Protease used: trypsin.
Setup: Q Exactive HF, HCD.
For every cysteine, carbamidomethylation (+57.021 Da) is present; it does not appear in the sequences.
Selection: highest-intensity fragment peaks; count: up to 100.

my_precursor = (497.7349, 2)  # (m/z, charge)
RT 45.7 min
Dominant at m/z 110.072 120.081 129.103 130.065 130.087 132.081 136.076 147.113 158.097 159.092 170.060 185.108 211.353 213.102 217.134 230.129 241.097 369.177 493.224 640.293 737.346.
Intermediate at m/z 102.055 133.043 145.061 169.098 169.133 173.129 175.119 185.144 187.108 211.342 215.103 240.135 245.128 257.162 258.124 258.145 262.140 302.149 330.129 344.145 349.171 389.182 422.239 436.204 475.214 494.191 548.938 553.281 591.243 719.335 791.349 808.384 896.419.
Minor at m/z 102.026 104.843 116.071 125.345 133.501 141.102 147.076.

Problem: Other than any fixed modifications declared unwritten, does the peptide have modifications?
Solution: The answer is no.

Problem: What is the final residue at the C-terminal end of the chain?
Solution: It is lysine (K).

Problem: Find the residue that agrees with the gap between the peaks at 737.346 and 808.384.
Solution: Gap of 71.038 observed, consistent with residue mass 71.037 for alanine (A).

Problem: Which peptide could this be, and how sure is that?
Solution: WAPFGSSDK [0.99]

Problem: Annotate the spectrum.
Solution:
120.081 → Imm-F
129.103 → y1-H2O
130.087 → y1-NH3
141.102 → AP-CO internal
145.061 → GS internal
147.113 → y1
159.092 → Imm-W
169.098 → AP internal
217.134 → PF-CO internal
230.129 → a2
245.128 → PF internal
258.124 → b2
262.140 → y2
302.149 → PFG internal
349.171 → y3
369.177 → y7++
389.182 → PFGS internal
436.204 → y4
475.214 → y5-H2O
493.224 → y5
591.243 → PFGSSD internal
640.293 → y6
719.335 → y7-H2O
737.346 → y7
808.384 → y8

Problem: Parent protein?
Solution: Collagen alpha-1(XII) chain (COL12A1, Q99715), residues 1689 to 1697.